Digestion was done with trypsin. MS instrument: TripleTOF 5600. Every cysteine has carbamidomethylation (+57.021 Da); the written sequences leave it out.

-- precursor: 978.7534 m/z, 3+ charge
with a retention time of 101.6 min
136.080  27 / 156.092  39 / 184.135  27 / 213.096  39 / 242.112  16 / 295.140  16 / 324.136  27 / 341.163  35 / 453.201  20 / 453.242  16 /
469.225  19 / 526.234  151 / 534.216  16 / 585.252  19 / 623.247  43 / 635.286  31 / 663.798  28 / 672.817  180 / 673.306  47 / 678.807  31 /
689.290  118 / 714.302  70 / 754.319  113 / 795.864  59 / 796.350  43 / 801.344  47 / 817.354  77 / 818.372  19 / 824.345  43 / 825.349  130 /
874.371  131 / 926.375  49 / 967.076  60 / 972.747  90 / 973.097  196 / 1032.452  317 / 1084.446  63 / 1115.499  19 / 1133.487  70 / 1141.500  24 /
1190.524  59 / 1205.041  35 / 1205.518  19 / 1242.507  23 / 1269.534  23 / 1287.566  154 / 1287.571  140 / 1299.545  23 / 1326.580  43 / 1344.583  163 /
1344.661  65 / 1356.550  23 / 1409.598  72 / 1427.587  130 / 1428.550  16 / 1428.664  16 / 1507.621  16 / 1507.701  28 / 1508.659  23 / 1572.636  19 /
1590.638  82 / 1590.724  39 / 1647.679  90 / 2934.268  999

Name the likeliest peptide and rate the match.
DNQQHMATGTGTGGAYGPGTGTGGAYGQQGH
Certainty: 0.99

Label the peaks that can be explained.
213.096: y2, 341.163: y3, 526.234: y5, 689.290: y6, 817.354: y8, 874.371: y9, 1032.452: y11, 1133.487: y12, 1190.524: y13, 1287.571: y14, 1344.583: y15, 1507.621: y16, 754.319: y16 2+, 818.372: y18 2+, 623.247: b5, 926.375: b8, 1084.446: b10, 1242.507: b12, 1299.545: b13, 1356.550: b14, 1427.587: b15, 714.302: b15 2+, 1590.638: b16, 1647.679: b17, 824.345: b17 2+, 324.136: y3-NH3, 1115.499: y12-H2O, 1269.534: y14-H2O, 635.286: y14-H2O 2+, 1326.580: y15-H2O, 663.798: y15-H2O 2+, 534.216: b10-NH3 2+, 1409.598: b15-H2O, 1572.636: b16-H2O, 972.747: precursor-H2O 3+

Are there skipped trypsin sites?
No missed sites.